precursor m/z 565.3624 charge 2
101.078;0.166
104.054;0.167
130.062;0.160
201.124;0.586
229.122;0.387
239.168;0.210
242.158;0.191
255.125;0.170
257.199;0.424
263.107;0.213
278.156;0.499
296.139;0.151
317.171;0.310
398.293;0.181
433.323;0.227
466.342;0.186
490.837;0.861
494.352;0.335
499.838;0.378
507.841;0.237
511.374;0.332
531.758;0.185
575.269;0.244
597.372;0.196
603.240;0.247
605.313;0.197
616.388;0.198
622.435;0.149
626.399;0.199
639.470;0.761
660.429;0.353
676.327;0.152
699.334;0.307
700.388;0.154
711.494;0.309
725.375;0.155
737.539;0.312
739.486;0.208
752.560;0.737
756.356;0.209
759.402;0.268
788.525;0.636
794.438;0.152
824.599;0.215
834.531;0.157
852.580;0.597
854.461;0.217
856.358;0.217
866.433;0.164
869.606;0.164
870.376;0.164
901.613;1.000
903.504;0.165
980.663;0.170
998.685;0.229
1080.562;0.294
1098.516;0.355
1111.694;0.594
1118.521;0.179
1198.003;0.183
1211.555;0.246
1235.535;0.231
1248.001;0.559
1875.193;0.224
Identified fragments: 104.054 (immonium M); 201.124 (a2); 229.122 (b2); 278.156 (y2); 398.293 (int LKR); 490.837 (b8++); 507.841 (y8++); 511.374 (int LLKR); 626.399 (b5); 660.429 (y5); 711.494 (a6); 739.486 (b6); 788.525 (y6); 852.580 (b7); 901.613 (y7); 980.663 (b8)
Putative peptide: DLLKRILKM
Est. probability: 99%
Alternative assignments: none
Calculated monoisotopic mass: 1128.7053 Da | Cleavages seen: 8 of 8 | Protein match: CASP8 and FADD-like apoptosis regulator (CFLAR, O15519) | Residues: 66-74 | Taxon: Homo sapiens | Stretches of unproven order: none

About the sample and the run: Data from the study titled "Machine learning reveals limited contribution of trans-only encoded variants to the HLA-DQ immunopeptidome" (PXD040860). Species of origin: Homo sapiens. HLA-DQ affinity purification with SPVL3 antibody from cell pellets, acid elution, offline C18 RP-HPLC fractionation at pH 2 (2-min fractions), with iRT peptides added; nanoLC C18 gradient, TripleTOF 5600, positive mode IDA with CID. The sample: run type: fraction series; strain: IHW09023; material: HLA-homozygous B lymphoblastoid cells; medium: RPMI with 15% fetal bovine serum and sodium pyruvate; extract: HLA-DQ-bound peptides (SPVL3 antibody affinity eluate); fraction: RP-HPLC fraction 23. Keep in mind that nobody digested this sample with a protease before measuring it. Instrument | TripleTOF 5600.